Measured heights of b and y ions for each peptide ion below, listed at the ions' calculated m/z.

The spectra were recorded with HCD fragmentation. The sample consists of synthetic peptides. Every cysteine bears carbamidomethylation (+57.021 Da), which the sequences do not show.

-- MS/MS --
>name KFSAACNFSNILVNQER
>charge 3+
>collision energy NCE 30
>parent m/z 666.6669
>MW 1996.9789
#mass  Intensity  assignment
175.1190  12  y1
304.1616  6  y2
323.1694  6  y5²⁺
363.2027  2  b3
432.2201  10  y3
434.2398  3  b4
463.7131  6  b8²⁺
505.2769  7  b5
546.2631  61  y4
564.2505  3  b10²⁺
620.7926  19  b11²⁺
645.3315  100  y5
665.3076  8  b6
667.3466  73  y11²⁺
758.4155  98  y6
779.3505  16  b7
871.4996  15  y7
926.4189  8  b8
985.5425  17  y8
1013.4509  3  b9
1072.5746  15  y9
1127.4939  25  b10
1219.6429  2  y10
1240.5779  11  b11

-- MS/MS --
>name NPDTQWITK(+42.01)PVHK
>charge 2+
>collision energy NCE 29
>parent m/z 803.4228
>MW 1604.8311
#mass  Intensity  assignment
147.1128  6  y1
212.1030  30  b2
284.1717  28  y2
327.1299  16  b3
428.1776  23  b4
480.2929  100  y4
556.2361  22  b5
640.3615  8  y10²⁺
650.3984  28  y5
697.8750  7  y11²⁺
730.3701  3  b12²⁺
742.3155  20  b6
746.4014  32  y12²⁺
751.4461  88  y6
855.3995  18  b7
864.5302  67  y7
1050.6095  76  y8
1126.5527  7  b9
1178.6681  21  y9
1279.7157  24  y10
1394.7427  8  y11

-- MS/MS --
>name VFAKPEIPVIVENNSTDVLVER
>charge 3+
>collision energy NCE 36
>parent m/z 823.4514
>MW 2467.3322
#mass  Intensity  assignment
175.1190  54  y1
247.1441  29  b2
304.1616  31  y2
318.1812  16  b3
403.2299  32  y3
441.7578  46  b8²⁺
446.2762  7  b4
491.2920  11  b9²⁺
516.3140  43  y4
543.3289  9  b5
615.3824  87  y5
672.3715  11  b6
730.4094  40  y6
785.4556  99  b7
831.4570  47  y7
882.5084  11  b8
918.4891  63  y8
981.5768  100  b9
1032.5320  42  y9
1094.6609  29  b10
1146.5750  59  y10
1193.7292  6  b11
1275.6176  51  y11
1374.6859  26  y12
1487.7700  5  y13

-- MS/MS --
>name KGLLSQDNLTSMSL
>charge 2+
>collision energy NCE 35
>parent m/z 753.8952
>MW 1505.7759
#mass  Intensity  assignment
132.1019  25  y1
186.1237  2  b2
219.1339  100  y2
299.2078  9  b3
350.1744  10  y3
371.7083  2  b7²⁺
412.2918  31  b4
428.7298  17  b8²⁺
437.2065  2  y4
485.2718  16  b9²⁺
499.3239  8  b5
535.7957  10  b10²⁺
538.2542  1  y5
579.3117  3  b11²⁺
627.3824  8  b6
742.4094  19  b7
856.4523  55  b8
969.5364  31  b9
1070.5841  14  b10
1157.6161  19  b11
1288.6566  4  b12

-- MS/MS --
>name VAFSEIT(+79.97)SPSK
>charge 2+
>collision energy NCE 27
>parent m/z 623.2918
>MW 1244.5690
#mass  Intensity  assignment
147.1128  5  y1
171.1128  73  b2
234.1448  3  y2
318.1812  19  b3
331.1976  23  y3
405.2133  7  b4
418.2296  23  y4
464.7048  6  y8²⁺
534.2559  8  b5
538.2390  75  y9²⁺
573.7576  4  y10²⁺
599.2437  11  y5
712.3277  21  y6
841.3703  25  y7
928.4023  100  y8
1075.4707  76  y9
1146.5078  28  y10

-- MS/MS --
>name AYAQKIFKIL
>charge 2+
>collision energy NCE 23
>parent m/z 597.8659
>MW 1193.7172
#mass  Intensity  assignment
132.1019  3  y1
235.1077  21  b2
245.1860  24  y2
306.1448  9  b3
373.2809  7  y3
434.2034  7  b4
445.2971  3  y7²⁺
475.7766  15  b8²⁺
480.8157  21  y8²⁺
520.3494  6  y4
532.3186  100  b9²⁺
562.3474  6  y9²⁺
633.4334  6  y5
675.3824  15  b6
761.5284  9  y6
822.4509  18  b7
889.5870  7  y7
950.5458  24  b8
960.6241  17  y8
1063.6299  3  b9

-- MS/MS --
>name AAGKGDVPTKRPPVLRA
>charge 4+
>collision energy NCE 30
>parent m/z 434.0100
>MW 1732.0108
#mass  Intensity  assignment
143.0815  12  b2
326.7107  3  y6²⁺
359.2401  3  y3
378.9084  73  y10³⁺
404.7612  3  y7²⁺
411.9312  15  y11³⁺
468.8087  24  y8²⁺
500.2463  29  b6
511.9790  12  y14³⁺
519.3326  52  y9²⁺
530.9861  35  y15³⁺
548.6616  5  b16³⁺
554.6652  26  y16³⁺
567.8589  100  y10²⁺
599.3148  17  b7
617.3931  15  y11²⁺
652.4141  10  y6
674.9066  4  y12²⁺
703.4174  41  y13²⁺

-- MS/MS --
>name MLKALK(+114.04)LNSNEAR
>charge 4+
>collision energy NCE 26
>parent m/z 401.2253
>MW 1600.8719
#mass  Intensity  assignment
175.1190  33  y1
245.1318  14  b2
246.1561  81  y2
288.6404  4  y5²⁺
373.2268  7  b3
375.1987  100  y3
400.2466  5  b6²⁺
444.2639  9  b4
453.2564  4  y11³⁺
456.7886  4  b7²⁺
489.2416  37  y4
490.9511  8  y12³⁺
513.8101  8  b8²⁺
523.2729  9  y8²⁺
557.3480  18  b5
576.2736  24  y5
614.3475  5  b10²⁺
615.3335  6  y10²⁺
690.3165  8  y6
799.4858  7  b6
803.4006  5  y7